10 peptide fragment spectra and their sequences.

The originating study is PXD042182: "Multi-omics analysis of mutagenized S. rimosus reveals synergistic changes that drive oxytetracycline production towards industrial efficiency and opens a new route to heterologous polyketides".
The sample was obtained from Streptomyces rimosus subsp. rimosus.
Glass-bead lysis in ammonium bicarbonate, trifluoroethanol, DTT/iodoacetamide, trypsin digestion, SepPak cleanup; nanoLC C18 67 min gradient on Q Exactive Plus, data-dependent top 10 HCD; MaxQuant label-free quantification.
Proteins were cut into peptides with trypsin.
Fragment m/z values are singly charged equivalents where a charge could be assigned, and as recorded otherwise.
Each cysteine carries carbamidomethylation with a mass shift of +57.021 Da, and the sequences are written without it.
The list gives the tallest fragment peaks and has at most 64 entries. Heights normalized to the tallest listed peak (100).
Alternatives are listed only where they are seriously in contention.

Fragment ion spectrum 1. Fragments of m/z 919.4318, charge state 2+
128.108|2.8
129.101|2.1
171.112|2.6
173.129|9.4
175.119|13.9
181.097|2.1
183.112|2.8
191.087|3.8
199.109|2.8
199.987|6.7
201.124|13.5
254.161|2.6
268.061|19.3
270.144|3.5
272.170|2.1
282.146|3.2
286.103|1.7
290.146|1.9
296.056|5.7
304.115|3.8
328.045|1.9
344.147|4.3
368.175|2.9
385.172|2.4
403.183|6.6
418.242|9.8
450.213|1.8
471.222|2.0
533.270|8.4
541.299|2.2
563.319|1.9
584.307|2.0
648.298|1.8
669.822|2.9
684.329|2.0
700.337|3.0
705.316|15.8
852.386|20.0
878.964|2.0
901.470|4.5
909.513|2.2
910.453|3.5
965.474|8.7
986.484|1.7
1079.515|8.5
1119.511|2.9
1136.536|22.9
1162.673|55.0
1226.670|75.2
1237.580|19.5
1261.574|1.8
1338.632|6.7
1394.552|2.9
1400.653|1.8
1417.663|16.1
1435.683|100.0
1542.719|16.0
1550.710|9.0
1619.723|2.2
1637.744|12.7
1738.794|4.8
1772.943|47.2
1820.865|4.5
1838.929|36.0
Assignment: VTSDPTTGNLFGDDKDR (confidence 0.99)
Precursor error: +0.0 ppm
Backbone bonds with an ion: 16 of 16
Species: Streptomyces rimosus
Observed mass: 1836.849 Da
Ions assigned:
- int. PT-CO, 171.112
- a2, 173.129
- y1, 175.119
- int. PT-H2O, 181.097
- b2-H2O, 183.112
- int. PT, 199.109
- b2, 201.124
- b3-H2O, 270.144
- int. TSD-H2O, 286.103
- y2, 290.146
- int. TSD, 304.115
- b4-H2O, 385.172
- b4, 403.183
- y3, 418.242
- int. PTTGN, 471.222
- y4, 533.270
- int. PTTGNL, 584.307
- y5, 648.298
- y12^2, 669.822
- b7-H2O, 684.329
- y6, 705.316
- y7, 852.386
- y8, 965.474
- b10, 986.484
- y9, 1079.515
- y10-NH3, 1119.511
- y10, 1136.536
- y11, 1237.580
- y12, 1338.632
- y13-H2O, 1417.663
- y13, 1435.683
- y14, 1550.710
- y15-H2O, 1619.723
- y15, 1637.744
- y16, 1738.794

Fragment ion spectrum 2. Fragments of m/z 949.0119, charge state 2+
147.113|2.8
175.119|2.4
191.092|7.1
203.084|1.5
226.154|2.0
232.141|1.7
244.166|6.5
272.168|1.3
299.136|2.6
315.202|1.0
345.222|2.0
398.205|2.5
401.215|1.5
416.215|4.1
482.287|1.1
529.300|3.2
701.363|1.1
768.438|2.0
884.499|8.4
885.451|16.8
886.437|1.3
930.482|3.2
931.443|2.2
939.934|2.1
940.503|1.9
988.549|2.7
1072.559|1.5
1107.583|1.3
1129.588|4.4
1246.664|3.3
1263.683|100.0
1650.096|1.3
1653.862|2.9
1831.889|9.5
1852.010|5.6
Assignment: KLQANNVGPSSSTGQLAPK (confidence 0.90)
Precursor error: +1.5 ppm
Backbone bonds with an ion: 5 of 18
Species: Streptomyces rimosus
Observed mass: 1896.009 Da
Ions assigned:
- y1, 147.113
- y2-H2O, 226.154
- y2, 244.166
- y3, 315.202
- b7, 768.438
- precursor-NH3^2, 940.503
- y11, 1072.559
- y12, 1129.588
- b17, 1653.862

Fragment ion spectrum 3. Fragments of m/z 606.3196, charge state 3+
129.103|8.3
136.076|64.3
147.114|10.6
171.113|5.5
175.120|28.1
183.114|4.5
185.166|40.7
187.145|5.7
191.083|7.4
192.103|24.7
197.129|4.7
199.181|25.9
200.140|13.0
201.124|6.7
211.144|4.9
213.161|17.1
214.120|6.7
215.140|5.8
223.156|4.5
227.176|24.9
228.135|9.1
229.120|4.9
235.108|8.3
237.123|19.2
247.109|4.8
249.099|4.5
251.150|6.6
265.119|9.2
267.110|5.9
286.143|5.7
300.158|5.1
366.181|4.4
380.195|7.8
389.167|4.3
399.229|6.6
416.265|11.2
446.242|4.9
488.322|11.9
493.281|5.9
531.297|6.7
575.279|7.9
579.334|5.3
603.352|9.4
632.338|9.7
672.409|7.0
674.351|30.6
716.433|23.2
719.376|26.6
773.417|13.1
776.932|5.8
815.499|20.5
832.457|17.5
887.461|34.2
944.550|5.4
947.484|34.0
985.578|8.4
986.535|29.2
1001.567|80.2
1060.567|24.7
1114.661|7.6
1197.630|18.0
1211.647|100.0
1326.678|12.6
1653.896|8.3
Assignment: YTILEHLDLSTDQIR (confidence 0.99)
Precursor error: +0.2 ppm
Backbone bonds with an ion: 12 of 14
Species: Streptomyces rimosus
Observed mass: 1815.937 Da
Ions assigned:
- imm(Y), 136.076
- y1, 175.120
- a2, 237.123
- b2-H2O, 247.109
- b2, 265.119
- int. HLD, 366.181
- int. LEH, 380.195
- y3-NH3, 399.229
- y3, 416.265
- int. ILEH, 493.281
- y4, 531.297
- y5, 632.338
- y6, 719.376
- y13^2, 776.932
- y7, 832.457
- y8, 947.484
- y9, 1060.567
- y10, 1197.630
- y11, 1326.678
- y14, 1653.896

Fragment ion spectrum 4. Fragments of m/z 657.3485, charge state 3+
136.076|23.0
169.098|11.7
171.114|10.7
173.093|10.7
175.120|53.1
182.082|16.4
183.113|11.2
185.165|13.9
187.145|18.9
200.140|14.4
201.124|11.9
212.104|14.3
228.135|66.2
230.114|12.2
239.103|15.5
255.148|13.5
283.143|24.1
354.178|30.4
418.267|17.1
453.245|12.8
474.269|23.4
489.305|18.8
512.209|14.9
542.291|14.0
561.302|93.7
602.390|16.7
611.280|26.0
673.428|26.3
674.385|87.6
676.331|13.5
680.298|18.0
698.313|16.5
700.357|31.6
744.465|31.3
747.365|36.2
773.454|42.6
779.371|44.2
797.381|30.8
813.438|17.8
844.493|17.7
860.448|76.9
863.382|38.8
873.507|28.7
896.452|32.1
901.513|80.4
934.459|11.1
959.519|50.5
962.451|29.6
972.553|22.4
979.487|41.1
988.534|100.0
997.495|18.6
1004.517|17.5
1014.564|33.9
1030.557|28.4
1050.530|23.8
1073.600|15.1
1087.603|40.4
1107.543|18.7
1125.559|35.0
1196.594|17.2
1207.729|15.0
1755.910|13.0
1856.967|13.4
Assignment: SSEHAVSVVTAGAVLSAIDR as its M+1 isotope (confidence 0.90)
Backbone bonds with an ion: 13 of 19
Observed mass: 1969.024 Da (M+1 peak)
Ions assigned:
- int. AV, 171.114
- int. TA, 173.093
- y1, 175.120
- int. VT-H2O, 183.113
- int. VT, 201.124
- int. TAG-H2O, 212.104
- int. GAV, 228.135
- int. TAG, 230.114
- y4, 474.269
- b5, 512.209
- y5, 561.302
- b6, 611.280
- y6, 674.385
- b7-H2O, 680.298
- b7, 698.313
- y7, 773.454
- b8-H2O, 779.371
- b8, 797.381
- y8, 844.493
- b9, 896.452
- y9, 901.513
- y10, 972.553
- b10-H2O, 979.487
- b10, 997.495
- b11-H2O, 1050.530
- y11, 1073.600
- b12-H2O, 1107.543
- b12, 1125.559
- b13, 1196.594

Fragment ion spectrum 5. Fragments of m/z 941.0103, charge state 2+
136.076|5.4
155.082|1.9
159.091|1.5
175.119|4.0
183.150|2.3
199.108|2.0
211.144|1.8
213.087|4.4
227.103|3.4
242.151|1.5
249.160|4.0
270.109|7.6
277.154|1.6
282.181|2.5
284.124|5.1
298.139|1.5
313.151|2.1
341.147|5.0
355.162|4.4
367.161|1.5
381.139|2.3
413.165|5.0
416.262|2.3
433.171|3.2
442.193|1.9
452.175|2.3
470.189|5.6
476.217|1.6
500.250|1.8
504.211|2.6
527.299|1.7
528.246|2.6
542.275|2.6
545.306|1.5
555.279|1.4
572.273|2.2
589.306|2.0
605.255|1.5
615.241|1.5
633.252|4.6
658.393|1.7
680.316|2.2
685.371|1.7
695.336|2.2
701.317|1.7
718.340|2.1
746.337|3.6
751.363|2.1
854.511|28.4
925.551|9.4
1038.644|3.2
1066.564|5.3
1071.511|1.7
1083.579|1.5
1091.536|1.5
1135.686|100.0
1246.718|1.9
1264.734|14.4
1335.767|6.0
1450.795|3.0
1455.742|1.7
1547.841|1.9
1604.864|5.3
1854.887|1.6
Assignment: IYGPDAEPLAPVLEQLR (confidence 0.99)
Precursor error: +0.9 ppm
Backbone bonds with an ion: 13 of 16
Species: Streptomyces rimosus
Observed mass: 1880.006 Da
Ions assigned:
- imm(Y), 136.076
- int. GP, 155.082
- y1, 175.119
- int. PL-CO, 183.150
- int. EP-CO, 199.108
- int. PL, 211.144
- int. PD, 213.087
- int. EP, 227.103
- int. QL, 242.151
- a2, 249.160
- int. GPD, 270.109
- b2, 277.154
- int. PLA, 282.181
- int. PDA, 284.124
- int. AEP, 298.139
- int. GPDA, 341.147
- int. PDAE, 413.165
- y3, 416.262
- int. YGPD, 433.171
- y4-H2O, 527.299
- b5-H2O, 528.246
- y4, 545.306
- y5, 658.393
- a7, 718.340
- b7, 746.337
- y7, 854.511
- y8, 925.551
- y9, 1038.644
- y10, 1135.686
- y11-H2O, 1246.718
- y11, 1264.734
- y12, 1335.767
- y13, 1450.795
- y14, 1547.841
- y15, 1604.864

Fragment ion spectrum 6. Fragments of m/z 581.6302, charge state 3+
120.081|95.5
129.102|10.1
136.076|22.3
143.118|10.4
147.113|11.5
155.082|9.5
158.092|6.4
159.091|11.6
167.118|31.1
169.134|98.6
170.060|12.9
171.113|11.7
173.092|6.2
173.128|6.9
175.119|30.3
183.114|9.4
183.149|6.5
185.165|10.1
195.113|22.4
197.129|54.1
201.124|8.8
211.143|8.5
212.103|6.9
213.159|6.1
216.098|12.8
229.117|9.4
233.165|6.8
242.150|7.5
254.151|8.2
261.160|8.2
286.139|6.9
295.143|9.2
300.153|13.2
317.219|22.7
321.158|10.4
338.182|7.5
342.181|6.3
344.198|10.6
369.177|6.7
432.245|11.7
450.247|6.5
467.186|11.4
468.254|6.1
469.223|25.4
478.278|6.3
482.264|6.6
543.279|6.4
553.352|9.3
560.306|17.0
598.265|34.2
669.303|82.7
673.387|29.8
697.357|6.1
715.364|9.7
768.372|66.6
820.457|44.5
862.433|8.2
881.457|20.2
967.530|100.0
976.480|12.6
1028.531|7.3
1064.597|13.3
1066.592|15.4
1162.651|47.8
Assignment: SQSLDLAFLVAEMYR (confidence 0.99)
Precursor error: -1.2 ppm
Backbone bonds with an ion: 9 of 14
Species: Streptomyces rimosus
Observed mass: 1741.869 Da
Ions assigned:
- imm(F), 120.081
- imm(Y), 136.076
- y1-NH3, 158.092
- y1, 175.119
- b2, 216.098
- y2-NH3, 321.158
- y2, 338.182
- y3, 469.223
- y4, 598.265
- y5, 669.303
- b7-H2O, 697.357
- b7, 715.364
- y6, 768.372
- b8, 862.433
- y7, 881.457
- y8, 1028.531

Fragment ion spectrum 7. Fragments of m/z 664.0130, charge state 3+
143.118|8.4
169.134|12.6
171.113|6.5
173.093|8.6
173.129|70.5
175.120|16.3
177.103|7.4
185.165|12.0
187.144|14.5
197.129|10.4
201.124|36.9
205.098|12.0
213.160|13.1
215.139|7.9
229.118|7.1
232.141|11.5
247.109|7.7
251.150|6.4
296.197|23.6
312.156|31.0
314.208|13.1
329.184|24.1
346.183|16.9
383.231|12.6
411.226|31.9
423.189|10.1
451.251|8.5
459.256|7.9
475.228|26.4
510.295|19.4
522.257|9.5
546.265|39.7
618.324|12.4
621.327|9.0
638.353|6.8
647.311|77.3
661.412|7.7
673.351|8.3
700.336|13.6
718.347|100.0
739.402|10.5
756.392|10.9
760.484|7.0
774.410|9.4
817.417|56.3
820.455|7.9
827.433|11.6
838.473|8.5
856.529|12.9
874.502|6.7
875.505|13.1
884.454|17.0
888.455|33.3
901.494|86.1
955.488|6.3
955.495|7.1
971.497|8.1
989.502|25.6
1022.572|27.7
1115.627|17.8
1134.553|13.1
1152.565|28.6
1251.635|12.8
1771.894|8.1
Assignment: SIQPVDVVYTAVATAENGR (confidence 0.99)
Precursor error: +0.2 ppm
Backbone bonds with an ion: 14 of 18
Species: Streptomyces rimosus
Observed mass: 1989.017 Da
Ions assigned:
- int. AV-CO, 143.118
- int. PV-CO, 169.134
- int. AV, 171.113
- int. TA, 173.093
- a2, 173.129
- y1, 175.120
- int. PV, 197.129
- b2, 201.124
- y2, 232.141
- b3-NH3, 312.156
- b3, 329.184
- y3, 346.183
- int. PVDV, 411.226
- y4, 475.228
- int. PVDVV, 510.295
- y5, 546.265
- y6, 647.311
- y7-H2O, 700.336
- y7, 718.347
- b7, 739.402
- y8, 817.417
- b8-H2O, 820.455
- b8, 838.473
- y9, 888.455
- y10-H2O, 971.497
- y10, 989.502
- y11-H2O, 1134.553
- y11, 1152.565
- y12, 1251.635
- y17-H2O, 1771.894

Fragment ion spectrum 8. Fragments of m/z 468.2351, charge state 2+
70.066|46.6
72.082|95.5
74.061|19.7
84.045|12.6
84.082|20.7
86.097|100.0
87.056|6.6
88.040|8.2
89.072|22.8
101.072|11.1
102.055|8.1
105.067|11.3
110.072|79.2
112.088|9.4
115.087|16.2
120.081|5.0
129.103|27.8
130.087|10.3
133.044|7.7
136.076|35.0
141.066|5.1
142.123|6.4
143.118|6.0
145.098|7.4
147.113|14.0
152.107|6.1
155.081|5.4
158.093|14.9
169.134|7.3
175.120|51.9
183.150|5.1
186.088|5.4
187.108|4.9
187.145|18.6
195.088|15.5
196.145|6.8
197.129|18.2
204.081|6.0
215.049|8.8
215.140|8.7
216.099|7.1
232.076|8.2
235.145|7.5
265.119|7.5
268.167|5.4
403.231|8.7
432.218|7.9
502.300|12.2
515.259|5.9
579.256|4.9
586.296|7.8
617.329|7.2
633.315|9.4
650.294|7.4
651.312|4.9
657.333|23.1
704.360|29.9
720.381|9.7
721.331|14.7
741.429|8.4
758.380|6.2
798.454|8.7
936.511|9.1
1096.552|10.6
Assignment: LTAAM[Oxidation]AGER (confidence 0.99)
Precursor error: +1.5 ppm
Backbone bonds with an ion: 5 of 8
Species: Streptomyces rimosus
Observed mass: 934.456 Da
Ions assigned:
- imm(T), 74.061
- imm(E-H2O), 84.045
- imm(L/I), 86.097
- imm(E), 102.055
- imm(R-NH3), 112.088
- y1-NH3, 158.093
- y1, 175.120
- a2, 187.145
- b2-H2O, 197.129
- b2, 215.140
- b3-H2O, 268.167
- y4, 432.218
- y5-CH4SO, 515.259
- y5, 579.256
- y6-CH4SO, 586.296
- y6, 650.294
- y7-CH4SO, 657.333
- y7, 721.331
- y8-CH4SO, 758.380

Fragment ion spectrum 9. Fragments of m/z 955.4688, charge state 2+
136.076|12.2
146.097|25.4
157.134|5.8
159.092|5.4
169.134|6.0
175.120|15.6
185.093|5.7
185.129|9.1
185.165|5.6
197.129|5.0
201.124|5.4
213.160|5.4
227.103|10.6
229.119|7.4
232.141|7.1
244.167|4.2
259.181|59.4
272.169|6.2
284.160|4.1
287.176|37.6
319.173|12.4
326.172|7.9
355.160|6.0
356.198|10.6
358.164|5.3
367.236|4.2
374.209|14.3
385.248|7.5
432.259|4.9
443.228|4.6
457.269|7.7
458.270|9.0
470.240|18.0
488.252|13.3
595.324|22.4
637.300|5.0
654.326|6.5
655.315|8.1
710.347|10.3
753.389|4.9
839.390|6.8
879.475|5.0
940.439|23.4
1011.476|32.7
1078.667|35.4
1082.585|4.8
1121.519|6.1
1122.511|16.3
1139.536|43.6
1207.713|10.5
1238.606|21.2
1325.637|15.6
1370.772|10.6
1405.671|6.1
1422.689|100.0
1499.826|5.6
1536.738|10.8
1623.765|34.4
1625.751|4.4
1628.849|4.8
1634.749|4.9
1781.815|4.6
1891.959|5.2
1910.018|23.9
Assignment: IPYMVAIDAM[Oxidation]TQRDGGR (confidence 0.85); else IPYM[Oxidation]VAIDAMTQRDGGR (confidence 0.05)
Precursor error: +2.3 ppm
Backbone bonds with an ion: 6 of 16
Species: Streptomyces rimosus
Observed mass: 1908.923 Da
Ions assigned (best match):
- imm(Y), 136.076
- y1, 175.120
- y2, 232.141
- b3-H2O, 356.198
- b3, 374.209
- b10, 1121.519
- y10, 1122.511
- y13, 1405.671
- y14, 1536.738

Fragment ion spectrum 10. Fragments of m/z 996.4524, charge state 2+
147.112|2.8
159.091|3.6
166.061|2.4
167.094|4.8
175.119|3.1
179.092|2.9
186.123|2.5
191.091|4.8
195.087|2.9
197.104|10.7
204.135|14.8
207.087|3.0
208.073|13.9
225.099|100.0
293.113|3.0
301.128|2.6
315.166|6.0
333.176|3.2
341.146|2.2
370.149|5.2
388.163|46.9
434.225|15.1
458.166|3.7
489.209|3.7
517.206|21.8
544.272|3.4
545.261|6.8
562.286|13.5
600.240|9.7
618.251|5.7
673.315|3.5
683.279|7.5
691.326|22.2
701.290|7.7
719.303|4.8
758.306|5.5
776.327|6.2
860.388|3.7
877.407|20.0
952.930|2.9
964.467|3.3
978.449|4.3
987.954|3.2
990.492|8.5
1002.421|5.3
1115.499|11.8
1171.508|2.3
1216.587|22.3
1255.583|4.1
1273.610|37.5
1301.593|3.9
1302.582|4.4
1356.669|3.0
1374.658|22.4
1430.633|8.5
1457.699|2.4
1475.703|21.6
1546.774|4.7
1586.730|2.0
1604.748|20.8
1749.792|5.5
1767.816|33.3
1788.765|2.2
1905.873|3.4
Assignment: SHYETTGPELWEQTEGK (confidence 0.99)
Precursor error: -0.3 ppm
Backbone bonds with an ion: 15 of 16
Species: Streptomyces rimosus
Observed mass: 1990.890 Da
Ions assigned:
- y1, 147.112
- imm(W), 159.091
- y2-H2O, 186.123
- a2, 197.104
- y2, 204.135
- b2-H2O, 207.087
- b2, 225.099
- int. YE, 293.113
- int. HY, 301.128
- y3-H2O, 315.166
- y3, 333.176
- b3-H2O, 370.149
- b3, 388.163
- y4, 434.225
- a4, 489.209
- b4, 517.206
- y5-H2O, 544.272
- y5-NH3, 545.261
- y5, 562.286
- b5-H2O, 600.240
- b5, 618.251
- y6-H2O, 673.315
- y6, 691.326
- b6-H2O, 701.290
- b6, 719.303
- b7-H2O, 758.306
- b7, 776.327
- y7-NH3, 860.388
- y7, 877.407
- y16^2, 952.930
- precursor-NH3^2, 987.954
- y8, 990.492
- b9, 1002.421
- b10, 1115.499
- y10, 1216.587
- y11-H2O, 1255.583
- y11, 1273.610
- b11, 1301.593
- y12, 1374.658
- b12, 1430.633
- y13-H2O, 1457.699
- y13, 1475.703
- y14-H2O, 1586.730
- y14, 1604.748
- y15-H2O, 1749.792
- y15, 1767.816
- b15, 1788.765